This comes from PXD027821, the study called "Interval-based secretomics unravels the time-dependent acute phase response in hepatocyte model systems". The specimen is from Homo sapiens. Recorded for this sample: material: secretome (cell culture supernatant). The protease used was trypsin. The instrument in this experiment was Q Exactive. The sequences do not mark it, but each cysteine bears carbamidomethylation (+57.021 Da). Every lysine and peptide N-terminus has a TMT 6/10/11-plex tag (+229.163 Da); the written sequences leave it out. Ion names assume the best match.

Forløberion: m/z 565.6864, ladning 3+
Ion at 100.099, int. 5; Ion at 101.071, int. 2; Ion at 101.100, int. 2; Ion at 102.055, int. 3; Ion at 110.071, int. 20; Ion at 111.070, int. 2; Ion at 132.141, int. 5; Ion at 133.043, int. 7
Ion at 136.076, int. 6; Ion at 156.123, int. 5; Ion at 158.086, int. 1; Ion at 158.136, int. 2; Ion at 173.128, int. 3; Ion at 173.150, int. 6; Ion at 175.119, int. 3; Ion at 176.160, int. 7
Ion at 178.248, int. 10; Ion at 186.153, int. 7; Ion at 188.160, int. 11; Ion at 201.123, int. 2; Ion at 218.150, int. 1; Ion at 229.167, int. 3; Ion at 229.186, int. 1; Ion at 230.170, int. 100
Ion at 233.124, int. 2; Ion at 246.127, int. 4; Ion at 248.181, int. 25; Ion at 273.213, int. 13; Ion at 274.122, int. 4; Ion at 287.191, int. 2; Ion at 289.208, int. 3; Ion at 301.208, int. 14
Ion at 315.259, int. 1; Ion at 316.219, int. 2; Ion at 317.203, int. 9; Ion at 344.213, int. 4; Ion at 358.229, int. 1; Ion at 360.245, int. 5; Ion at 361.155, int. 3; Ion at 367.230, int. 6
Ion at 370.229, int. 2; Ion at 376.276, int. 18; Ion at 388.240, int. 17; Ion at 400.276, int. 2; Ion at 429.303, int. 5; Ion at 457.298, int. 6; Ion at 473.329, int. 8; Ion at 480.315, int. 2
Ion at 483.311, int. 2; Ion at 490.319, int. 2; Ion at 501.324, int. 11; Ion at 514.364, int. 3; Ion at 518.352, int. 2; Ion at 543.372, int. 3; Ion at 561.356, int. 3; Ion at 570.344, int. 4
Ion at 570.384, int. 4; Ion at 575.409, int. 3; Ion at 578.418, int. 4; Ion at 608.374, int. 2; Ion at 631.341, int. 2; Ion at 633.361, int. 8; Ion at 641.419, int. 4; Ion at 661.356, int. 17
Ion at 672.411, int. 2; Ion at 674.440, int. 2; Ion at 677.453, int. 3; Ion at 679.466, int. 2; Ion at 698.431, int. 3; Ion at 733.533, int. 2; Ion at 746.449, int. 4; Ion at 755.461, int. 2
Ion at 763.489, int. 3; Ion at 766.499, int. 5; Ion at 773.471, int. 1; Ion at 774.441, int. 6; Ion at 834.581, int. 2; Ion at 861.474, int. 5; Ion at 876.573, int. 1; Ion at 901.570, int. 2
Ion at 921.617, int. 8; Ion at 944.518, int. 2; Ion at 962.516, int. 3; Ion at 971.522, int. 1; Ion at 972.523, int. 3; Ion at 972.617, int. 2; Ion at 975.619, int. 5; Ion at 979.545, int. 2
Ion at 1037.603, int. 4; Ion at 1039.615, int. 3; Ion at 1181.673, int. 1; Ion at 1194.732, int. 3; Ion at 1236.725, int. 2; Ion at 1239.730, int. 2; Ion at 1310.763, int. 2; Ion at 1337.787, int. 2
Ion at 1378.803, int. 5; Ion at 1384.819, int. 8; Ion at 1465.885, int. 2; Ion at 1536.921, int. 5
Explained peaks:
376.276  y1
733.533  y2
834.581  y3
921.617  y4
1194.732  y6
301.208  b1
388.240  b2
501.324  b3
661.356  b4
774.441  b5
861.474  b6
962.516  b7
370.229  b2-H2O
483.311  b3-H2O
944.518  b7-H2O
273.213  a1
360.245  a2
473.329  a3
633.361  a4
746.449  a5
361.155  SLC internal
133.043  imm(C(cam))
230.170  whole tag
Call: ASLCISTKK (prob. 0.99)
Modified residues: only the fixed ones | Intensity explained: 46% | Backbone bonds with an ion: 8 of 8 | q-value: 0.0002 | Order not shown by the fragments: none